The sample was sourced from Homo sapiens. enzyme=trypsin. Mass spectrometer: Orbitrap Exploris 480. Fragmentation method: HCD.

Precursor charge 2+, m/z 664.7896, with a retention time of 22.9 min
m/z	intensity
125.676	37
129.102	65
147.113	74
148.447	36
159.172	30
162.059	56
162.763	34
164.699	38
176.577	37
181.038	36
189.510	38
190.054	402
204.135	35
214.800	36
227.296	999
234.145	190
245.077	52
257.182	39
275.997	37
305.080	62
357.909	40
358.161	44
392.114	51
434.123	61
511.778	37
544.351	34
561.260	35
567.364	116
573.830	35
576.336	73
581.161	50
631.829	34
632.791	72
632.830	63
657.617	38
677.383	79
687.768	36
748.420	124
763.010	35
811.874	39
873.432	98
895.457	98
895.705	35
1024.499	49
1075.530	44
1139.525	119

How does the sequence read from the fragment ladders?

The precursor has m/z 664.7896 and charge 2+, which gives a neutral mass of 1327.565 Da.

y ions: C-terminus first, starting mass water plus a proton (19.018):
y1 147.113: +128.095 = K
y2 234.145: +87.032 = S
y(n) 576.336: +342.191 = a gap, perhaps R + W
y(n) 677.383: +101.047 = T
y(n) 748.420: +71.037 = A
y(n) 895.457: +147.037 = M(+15.99)
y(n) 1024.499: +129.042 = E
y(n) 1139.525: +115.026 = D
How far from the last y ion to MH+? 189.05 = M(+15.99) with the terminal +42.01

b series, read from the N-terminus, beginning at a proton (1.007):
b1 190.054: +189.047 = M(+15.99) with the terminal +42.01
b2 305.080: +115.026 = D
b3 434.123: +129.043 = E
b4 581.161: +147.038 = M(+15.99)

From these steps alone: [+42.0106]-M[+15.9949]DEM[+15.9949]AT[342.191 Da]SK.

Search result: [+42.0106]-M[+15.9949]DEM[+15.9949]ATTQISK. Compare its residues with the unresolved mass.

342.191 = TQI (calculated 342.190)
The peptide's calculated mass is 1327.564 Da.

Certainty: 99%
Assignments: 129.10 (y(1)-H2O), 147.11 (y(1)), 162.06 (a(1)), 190.05 (b(1)), 234.15 (y(2)), 305.08 (b(2)), 392.11 (DEM[+15.9949] internal), 434.12 (b(3)), 561.26 (y(10)-H2O++), 576.34 (y(5)), 581.16 (b(4)), 632.79 (parent-CH4SO++), 677.38 (y(6)), 748.42 (y(7)), 895.46 (y(8)), 1024.50 (y(9)), 1075.53 (y(10)-CH4SO), 1139.53 (y(10))